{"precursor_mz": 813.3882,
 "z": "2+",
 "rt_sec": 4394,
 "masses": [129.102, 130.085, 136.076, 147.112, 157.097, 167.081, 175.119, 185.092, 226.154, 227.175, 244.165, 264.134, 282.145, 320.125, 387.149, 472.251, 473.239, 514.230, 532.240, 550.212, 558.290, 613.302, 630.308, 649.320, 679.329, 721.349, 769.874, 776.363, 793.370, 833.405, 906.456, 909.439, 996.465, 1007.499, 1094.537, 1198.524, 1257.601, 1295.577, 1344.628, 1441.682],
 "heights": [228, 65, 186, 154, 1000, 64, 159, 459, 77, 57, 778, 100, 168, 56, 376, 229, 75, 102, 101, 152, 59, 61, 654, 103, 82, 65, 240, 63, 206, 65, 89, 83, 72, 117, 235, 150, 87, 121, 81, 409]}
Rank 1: SPPSYSTLYPSSDPK [99%]
Formula: C73H108N16O26 | Monoisotopic mass: 1624.7621 Da | Matched intensity: 82% | Bond coverage: 11 of 14 | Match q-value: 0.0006 | Protein's organism: Mus musculus
Peaks accounted for:
y1-H2O	129.10
y1-NH3	130.09
immonium Y	136.08
y1	147.11
a2	157.10
b2-H2O	167.08
b2	185.09
y2-H2O	226.15
y2	244.17
b3-H2O	264.13
b3	282.15
int PSSD	387.15
b5-H2O	514.23
b5	532.24
y6	630.31
int PSYSTL	649.32
y13++	721.35
y14++	769.87
y7	793.37
b8	833.41
y8	906.46
b9	996.47
y9	1007.50
y10	1094.54
y11	1257.60
y12	1344.63
y13	1441.68

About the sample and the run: The sample was prepared from Mus musculus. Sample details: genotype: wild type. Enzyme used for proteolysis: trypsin. Tandem mass spectra were obtained on Q Exactive Plus by means of HCD fragmentation.